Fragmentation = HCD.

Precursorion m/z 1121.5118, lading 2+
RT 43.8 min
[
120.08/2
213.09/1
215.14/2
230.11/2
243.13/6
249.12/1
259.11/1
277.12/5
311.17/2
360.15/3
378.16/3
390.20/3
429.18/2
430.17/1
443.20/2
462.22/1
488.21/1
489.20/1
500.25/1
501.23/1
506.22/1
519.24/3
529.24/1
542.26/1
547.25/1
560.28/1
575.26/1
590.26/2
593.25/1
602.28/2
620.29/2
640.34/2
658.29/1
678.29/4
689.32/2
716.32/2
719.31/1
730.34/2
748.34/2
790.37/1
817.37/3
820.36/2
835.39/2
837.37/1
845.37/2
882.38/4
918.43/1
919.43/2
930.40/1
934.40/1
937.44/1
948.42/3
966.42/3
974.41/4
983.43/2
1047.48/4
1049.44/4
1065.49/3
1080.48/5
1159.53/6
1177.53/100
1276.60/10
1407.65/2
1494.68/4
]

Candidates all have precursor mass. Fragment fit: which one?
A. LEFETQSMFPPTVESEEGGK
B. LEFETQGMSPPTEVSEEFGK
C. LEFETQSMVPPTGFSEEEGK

Choice C, LEFETQSMVPPTGFSEEEGK. Match counts for b and y ions: 10 for A, 6 for B and 17 for C.

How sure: very strong, 99%
Explained peaks:
120.08	F immonium
215.14	a2
230.11	internal TQ
243.13	b2
249.12	internal EF-CO
259.11	internal EF-H2O
277.12	internal EF
360.15	internal FET-H2O
378.16	internal FET
390.20	b3
462.22	y4
500.25	internal PPTGF
501.23	b4-H2O
506.22	internal FETQ
519.24	b4
602.28	b5-H2O
620.29	b5
678.29	y6
730.34	b6-H2O
748.34	b6
817.37	b7-H2O
835.39	b7
882.38	y8
948.42	b8-H2O
966.42	b8
983.43	y9
1047.48	b9-H2O
1065.49	b9
1080.48	y10
1159.53	y11-H2O
1177.53	y11
1276.60	y12
1407.65	y13
1494.68	y14